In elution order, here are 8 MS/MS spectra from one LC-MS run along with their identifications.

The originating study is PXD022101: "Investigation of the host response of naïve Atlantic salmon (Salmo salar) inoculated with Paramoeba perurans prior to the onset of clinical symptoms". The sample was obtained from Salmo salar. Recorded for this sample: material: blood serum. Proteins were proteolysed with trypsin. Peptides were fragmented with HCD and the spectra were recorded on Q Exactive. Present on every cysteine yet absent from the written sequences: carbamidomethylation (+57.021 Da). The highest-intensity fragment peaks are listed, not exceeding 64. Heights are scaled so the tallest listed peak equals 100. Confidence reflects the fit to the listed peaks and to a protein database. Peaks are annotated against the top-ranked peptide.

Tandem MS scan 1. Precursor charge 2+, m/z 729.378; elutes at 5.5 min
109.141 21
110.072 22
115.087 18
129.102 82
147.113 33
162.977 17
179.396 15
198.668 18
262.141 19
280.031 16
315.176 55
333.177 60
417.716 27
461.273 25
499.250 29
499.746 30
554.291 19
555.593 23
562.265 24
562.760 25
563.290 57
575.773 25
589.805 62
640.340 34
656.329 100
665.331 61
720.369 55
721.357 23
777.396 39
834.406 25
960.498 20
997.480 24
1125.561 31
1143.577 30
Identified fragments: immonium H (110.07); y1-H2O (129.10); y1 (147.11); y2 (262.14); b3 (315.18); y3 (333.18); b8++ (417.72); y4 (461.27); b9++ (499.25); b10-H2O++ (554.29); b10++ (563.29); b11-H2O++ (589.81); b6 (640.34); b12++ (656.33); precursor-H2O++ (720.37); b7 (777.40); b8 (834.41); b9 (997.48); b10 (1125.56); y10 (1143.58)
First choice: GTRPVEHGYKADK [99%]
Taxon: Salmo salar
Stretches of unproven order: G1-R3, P4-E6

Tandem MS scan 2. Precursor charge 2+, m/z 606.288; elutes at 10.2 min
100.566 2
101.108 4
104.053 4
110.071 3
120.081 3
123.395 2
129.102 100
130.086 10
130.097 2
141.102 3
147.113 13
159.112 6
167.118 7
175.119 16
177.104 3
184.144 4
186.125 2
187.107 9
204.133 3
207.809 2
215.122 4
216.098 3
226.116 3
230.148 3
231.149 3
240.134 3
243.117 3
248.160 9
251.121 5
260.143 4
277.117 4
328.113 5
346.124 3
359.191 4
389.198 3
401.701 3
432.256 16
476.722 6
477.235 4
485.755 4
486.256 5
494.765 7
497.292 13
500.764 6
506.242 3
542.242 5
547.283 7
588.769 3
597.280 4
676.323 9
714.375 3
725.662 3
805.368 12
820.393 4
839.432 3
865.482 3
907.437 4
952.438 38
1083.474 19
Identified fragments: a1 (101.11); immonium M (104.05); immonium F (120.08); y1 (175.12); b2-NH3 (243.12); b2 (260.14); b3-H2O (389.20); y3 (432.26); y7++ (476.72); y8++ (542.24); y4 (547.28); precursor-H2O++ (597.28); y5 (676.32); y6 (805.37); y7 (952.44); y8 (1083.47)
First choice: KMFEEDKER [99%]
Taxon: Salmo salar
Stretches of unproven order: K7-E8

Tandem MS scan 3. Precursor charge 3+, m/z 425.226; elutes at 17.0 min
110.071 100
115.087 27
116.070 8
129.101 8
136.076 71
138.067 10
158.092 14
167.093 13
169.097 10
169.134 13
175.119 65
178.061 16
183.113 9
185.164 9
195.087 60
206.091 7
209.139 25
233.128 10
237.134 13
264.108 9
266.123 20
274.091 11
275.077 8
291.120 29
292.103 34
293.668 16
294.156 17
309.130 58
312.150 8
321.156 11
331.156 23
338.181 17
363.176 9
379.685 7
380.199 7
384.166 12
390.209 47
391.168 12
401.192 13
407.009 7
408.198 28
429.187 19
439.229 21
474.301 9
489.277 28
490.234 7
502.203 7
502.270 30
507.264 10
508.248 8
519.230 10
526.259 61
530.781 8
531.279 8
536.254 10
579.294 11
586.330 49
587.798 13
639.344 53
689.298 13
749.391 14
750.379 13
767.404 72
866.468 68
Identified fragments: immonium H (110.07); immonium Y (136.08); y1-NH3 (158.09); GH-CO internal (167.09); y1 (175.12); GH internal (195.09); HV-CO internal (209.14); HV internal (237.13); GHV internal (294.16); NGH internal (309.13); y2-NH3 (321.16); y2 (338.18); b4-NH3 (391.17); b4 (408.20); y3 (439.23); b5-NH3 (490.23); y8++ (502.27); b5 (507.26); y4-H2O (508.25); y4 (526.26); y9++ (530.78); y9++ iso1 (531.28); y10-NH3++ (579.29); y10++ (587.80); y5 (639.34); y6-H2O (749.39); y6-NH3 (750.38); y6 (767.40); y7 (866.47)
First choice: VNGHVQLSTYR [99%]
Taxon: Salmo salar
Stretches of unproven order: none
Looks chimeric with: AGHYPYPVSQR, 3+, precursor 425.55. Ions: b3 (266.12); y3 (390.21); b4 (429.19); y4 (489.28); y5 (586.33); b6 (689.30)

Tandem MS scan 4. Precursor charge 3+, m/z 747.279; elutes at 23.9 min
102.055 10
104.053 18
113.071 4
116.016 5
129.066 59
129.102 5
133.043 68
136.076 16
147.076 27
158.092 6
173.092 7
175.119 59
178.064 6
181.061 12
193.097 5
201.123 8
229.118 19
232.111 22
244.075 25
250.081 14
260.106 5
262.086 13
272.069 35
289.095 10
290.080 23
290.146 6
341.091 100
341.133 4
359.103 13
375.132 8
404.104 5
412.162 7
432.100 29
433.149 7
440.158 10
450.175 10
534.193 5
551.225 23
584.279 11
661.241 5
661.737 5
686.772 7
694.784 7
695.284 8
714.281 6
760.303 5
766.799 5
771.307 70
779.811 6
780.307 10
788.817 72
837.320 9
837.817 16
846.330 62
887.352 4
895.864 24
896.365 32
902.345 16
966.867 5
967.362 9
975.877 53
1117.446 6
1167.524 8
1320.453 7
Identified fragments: a1 (102.06); immonium M (104.05); immonium C(cam) (133.04); immonium Y (136.08); y1-NH3 (158.09); y1 (175.12); CV-CO internal (232.11); CV internal (260.11); a2 (262.09); b2-H2O (272.07); b2 (290.08); y2 (290.15); CVD internal (375.13); b3-H2O (432.10); y3-NH3 (433.15); y3 (450.18); y4-NH3 (534.19); y4 (551.23); b11-NH3++ (661.24); b11-NH3++ iso1 (661.74); y11++ (694.78); y11++ iso1 (695.28); y5 (714.28); y12++ (760.30); y6 (771.31); y13-H2O++ (779.81); y13-NH3++ (780.31); y13++ (788.82); y14-H2O++ (837.32); y14-NH3++ (837.82); y14++ (846.33); y15-NH3++ (887.35); y15++ (895.86); y15++ iso1 (896.37); y7 (902.35); y16-H2O++ (966.87); y16-NH3++ (967.36); y16++ (975.88); y9 (1117.45)
First choice: ECCVDGMRDNTMGYTCDR [99%]
Stretches of unproven order: E1-C2, R8-D9, N10-T11

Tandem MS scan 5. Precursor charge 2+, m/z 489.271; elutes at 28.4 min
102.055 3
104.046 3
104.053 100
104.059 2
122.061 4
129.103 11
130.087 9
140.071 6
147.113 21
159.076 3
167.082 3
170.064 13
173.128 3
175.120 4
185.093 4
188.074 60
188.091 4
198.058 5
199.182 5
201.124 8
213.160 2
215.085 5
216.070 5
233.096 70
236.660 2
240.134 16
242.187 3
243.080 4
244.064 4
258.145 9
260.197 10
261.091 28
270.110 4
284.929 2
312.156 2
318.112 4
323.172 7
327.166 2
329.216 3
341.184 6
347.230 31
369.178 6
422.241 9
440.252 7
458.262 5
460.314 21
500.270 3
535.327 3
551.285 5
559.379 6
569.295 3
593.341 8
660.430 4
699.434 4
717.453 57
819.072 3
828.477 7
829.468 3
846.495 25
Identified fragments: immonium E (102.06); immonium M (104.05); y1-H2O (129.10); y1-NH3 (130.09); y1 (147.11); GT internal (159.08); TV-CO internal (173.13); TV internal (201.12); VL internal (213.16); a2 (233.10); GTV-H2O internal (240.13); y2-H2O (242.19); b2-H2O (243.08); GTV internal (258.15); y2 (260.20); b2 (261.09); b3 (318.11); y3-H2O (329.22); y3 (347.23); y4 (460.31); y5 (559.38); y6 (660.43); y7 (717.45); y8-H2O (828.48); y8-NH3 (829.47); y8 (846.50)
First choice: MEGTVLSLK [99%]
Taxon: Salmo salar
Stretches of unproven order: none

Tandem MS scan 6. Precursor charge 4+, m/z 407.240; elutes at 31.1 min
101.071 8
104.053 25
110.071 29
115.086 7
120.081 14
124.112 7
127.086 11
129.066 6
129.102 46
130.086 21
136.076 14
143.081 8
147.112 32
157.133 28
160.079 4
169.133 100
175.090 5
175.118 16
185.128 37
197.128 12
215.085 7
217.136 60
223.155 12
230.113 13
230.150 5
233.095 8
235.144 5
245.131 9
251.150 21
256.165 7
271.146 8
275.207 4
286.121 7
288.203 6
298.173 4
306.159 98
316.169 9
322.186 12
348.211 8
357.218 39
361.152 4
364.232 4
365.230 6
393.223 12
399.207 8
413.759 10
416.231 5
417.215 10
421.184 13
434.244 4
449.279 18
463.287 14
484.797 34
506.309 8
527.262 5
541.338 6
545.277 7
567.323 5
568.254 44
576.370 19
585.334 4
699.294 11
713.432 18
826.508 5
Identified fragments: immonium Q (101.07); immonium M (104.05); immonium H (110.07); y1-H2O (129.10); y1-NH3 (130.09); y1 (147.11); a2 (157.13); b2 (185.13); IAA internal (256.17); y2 (275.21); b3 (316.17); AIH internal (322.19); y6-H2O++ (348.21); y6++ (357.22); MTQ internal (361.15); IHI internal (364.23); AAIH internal (393.22); b4-H2O (399.21); y7++ (413.76); b4 (417.22); y8++ (449.28); y4 (463.29); y9++ (484.80); b5-H2O (527.26); y10++ (541.34); b5 (545.28); y5 (576.37); y6 (713.43); y7 (826.51)
First choice: LAMTQIAAIHISTKK [99%]
Taxon: Salmo salar
Stretches of unproven order: L1-A2, S12-T13

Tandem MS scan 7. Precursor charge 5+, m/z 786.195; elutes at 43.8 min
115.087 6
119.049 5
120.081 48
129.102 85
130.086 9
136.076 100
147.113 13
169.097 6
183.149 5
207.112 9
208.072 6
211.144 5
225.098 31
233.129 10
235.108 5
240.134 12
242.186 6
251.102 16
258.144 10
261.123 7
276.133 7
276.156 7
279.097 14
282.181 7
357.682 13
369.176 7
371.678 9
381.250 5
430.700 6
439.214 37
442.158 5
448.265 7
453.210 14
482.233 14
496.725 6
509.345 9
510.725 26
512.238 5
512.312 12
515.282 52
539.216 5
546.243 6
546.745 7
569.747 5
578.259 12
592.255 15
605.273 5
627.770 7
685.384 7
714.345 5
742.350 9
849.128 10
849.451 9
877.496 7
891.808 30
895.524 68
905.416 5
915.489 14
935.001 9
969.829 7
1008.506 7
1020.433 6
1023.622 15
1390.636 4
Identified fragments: immonium F (120.08); y1-H2O (129.10); y1-NH3 (130.09); immonium Y (136.08); y1 (147.11); PA internal (169.10); PL-CO internal (183.15); YA-CO internal (207.11); PL internal (211.14); b2 (225.10); PY-CO internal (233.13); YA internal (235.11); PAA internal (240.13); LK internal (242.19); YD-CO internal (251.10); y5++ (258.14); PY internal (261.12); FQ internal (276.13); y2 (276.16); YD internal (279.10); PLA internal (282.18); PAAE internal (369.18); b6++ (371.68); PLAV internal (381.25); YYD internal (442.16); y9++ (448.27); b7++ (453.21); b4 (482.23); b8++ (510.73); y10++ (512.31); y5 (515.28); PYYD internal (539.22); b9++ (592.26); b10++ (627.77); y7 (685.38); b6 (742.35); y24+++ (849.13); y18++ (877.50); y26+++ (891.81); y9 (895.52); b7 (905.42); y27+++ (915.49); y19++ (935.00); y28+++ (969.83); b8 (1020.43); y10 (1023.62)
First choice: SHKEPYYDYAGAFQCLKDGAGDVAFIKPLAVPAAEK [90%]
Stretches of unproven order: S1-H2, K3-E4, P5-Y6, G11-A12, F13-K17, G19-I26, P28-L29, A30-V31, P32-A34

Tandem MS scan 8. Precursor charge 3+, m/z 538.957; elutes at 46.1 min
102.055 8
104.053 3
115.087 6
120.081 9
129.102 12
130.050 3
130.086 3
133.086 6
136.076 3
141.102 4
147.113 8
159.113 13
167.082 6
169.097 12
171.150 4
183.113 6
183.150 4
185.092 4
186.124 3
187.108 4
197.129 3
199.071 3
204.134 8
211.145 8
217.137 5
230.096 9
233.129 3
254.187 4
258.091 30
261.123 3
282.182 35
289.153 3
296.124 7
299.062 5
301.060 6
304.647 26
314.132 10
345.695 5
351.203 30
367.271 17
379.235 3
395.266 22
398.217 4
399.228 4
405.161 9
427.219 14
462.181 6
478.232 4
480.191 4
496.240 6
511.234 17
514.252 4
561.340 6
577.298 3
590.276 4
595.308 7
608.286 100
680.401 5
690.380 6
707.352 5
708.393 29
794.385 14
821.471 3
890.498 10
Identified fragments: immonium E (102.06); immonium F (120.08); y1-H2O (129.10); y1-NH3 (130.09); PA-CO internal (141.10); y1 (147.11); PS-H2O internal (167.08); PA internal (169.10); a2 (183.15); PS internal (185.09); y2-H2O (186.12); y2-NH3 (187.11); VP internal (197.13); y2 (204.13); b2 (211.15); PC-CO internal (230.10); a3 (254.19); PC internal (258.09); b3 (282.18); y5++ (304.65); y3 (351.20); a4 (367.27); PAIP internal (379.24); b4 (395.27); PCF internal (405.16); IPSE internal (427.22); PCFG internal (462.18); y4 (511.23); PSEIS internal (514.25); b6-H2O (561.34); PAIPSE internal (595.31); y5 (608.29); a7 (680.40); b7-H2O (690.38); y6 (707.35); b7 (708.39); y7 (794.39); b8 (821.47); b9-H2O (890.50)
First choice: LPAIPSEISVPCFGK [99%]
Stretches of unproven order: L1-P2, P5-E7